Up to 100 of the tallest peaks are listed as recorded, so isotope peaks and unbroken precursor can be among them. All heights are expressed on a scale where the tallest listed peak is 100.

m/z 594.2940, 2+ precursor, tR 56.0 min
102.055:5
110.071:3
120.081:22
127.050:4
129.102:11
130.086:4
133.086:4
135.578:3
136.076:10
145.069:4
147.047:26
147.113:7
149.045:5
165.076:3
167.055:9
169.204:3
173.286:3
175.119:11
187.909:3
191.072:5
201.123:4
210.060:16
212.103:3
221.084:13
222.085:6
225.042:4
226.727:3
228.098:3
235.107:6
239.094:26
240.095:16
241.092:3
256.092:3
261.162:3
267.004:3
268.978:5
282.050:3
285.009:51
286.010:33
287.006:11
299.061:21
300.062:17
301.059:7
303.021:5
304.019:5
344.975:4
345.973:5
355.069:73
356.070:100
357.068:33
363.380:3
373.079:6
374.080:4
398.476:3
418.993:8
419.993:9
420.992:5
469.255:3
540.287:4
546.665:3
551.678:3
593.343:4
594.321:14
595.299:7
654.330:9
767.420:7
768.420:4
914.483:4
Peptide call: GTDFLNAFFR
Confidence in the match: 0.90
Mods: none; Monoisotopic mass: 1186.5771 Da; Mass error: -3.1 ppm; Intensity explained: 9%; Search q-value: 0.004; Precursor neutral mass: 1186.573 Da; Stretches of unproven order: G1-D3
Assigned peaks: 120.081 Imm-F, 175.119 y1, 256.092 b3-18, 469.255 y3, 540.287 y4, 654.330 y5, 767.420 y6, 768.420 y6 isotope, 914.483 y7

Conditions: Proteins were subjected to digestion with trypsin. MS instrument: Q Exactive HF.